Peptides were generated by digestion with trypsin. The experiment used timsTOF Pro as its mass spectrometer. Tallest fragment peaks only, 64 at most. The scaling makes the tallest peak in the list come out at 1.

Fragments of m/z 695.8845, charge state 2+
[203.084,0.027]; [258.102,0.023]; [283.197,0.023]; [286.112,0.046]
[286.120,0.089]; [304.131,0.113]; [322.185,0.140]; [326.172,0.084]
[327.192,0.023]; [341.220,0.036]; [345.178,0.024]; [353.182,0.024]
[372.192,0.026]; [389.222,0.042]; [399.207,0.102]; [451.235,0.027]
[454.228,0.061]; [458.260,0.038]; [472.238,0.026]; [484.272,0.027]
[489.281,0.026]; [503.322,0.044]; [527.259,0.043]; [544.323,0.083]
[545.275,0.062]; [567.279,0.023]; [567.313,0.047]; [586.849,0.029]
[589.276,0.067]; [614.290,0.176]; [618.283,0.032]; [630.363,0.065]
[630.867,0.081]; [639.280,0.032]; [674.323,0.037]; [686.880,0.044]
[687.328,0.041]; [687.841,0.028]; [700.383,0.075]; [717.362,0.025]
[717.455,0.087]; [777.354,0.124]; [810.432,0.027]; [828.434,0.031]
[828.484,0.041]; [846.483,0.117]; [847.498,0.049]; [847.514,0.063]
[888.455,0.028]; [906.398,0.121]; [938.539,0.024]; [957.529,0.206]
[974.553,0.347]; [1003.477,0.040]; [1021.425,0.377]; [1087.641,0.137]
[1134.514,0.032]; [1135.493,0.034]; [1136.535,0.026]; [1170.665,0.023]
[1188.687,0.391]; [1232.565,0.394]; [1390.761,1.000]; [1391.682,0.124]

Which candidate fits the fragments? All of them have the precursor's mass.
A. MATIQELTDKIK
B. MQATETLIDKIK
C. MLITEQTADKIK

(A)

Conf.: 99%
Labelled peaks: 1390.761 [parent]; 1188.687 [y10]; 974.553 [y8]; 957.529 [y8-NH3]; 1087.641 [y9]; 846.483 [y7]; 304.131 [b3]; 399.207 [b4-H2O]; 286.120 [b3-H2O]; 717.455 [y6]; 544.323 [y9++]; 630.867 [y11++ isotope]; 630.363 [y11++]; 545.275 [b5]; 686.880 [parent-H2O++]; 503.322 [y4]; 527.259 [b5-H2O]; 828.484 [y7-H2O]; 1003.477 [b9]; 458.260 [internal-LTDK]; 674.323 [b6]; 888.455 [b8]; 203.084 [b2]; 472.238 [internal-TIQE]; 345.178 [internal-TDK]; 1170.665 [y10-H2O]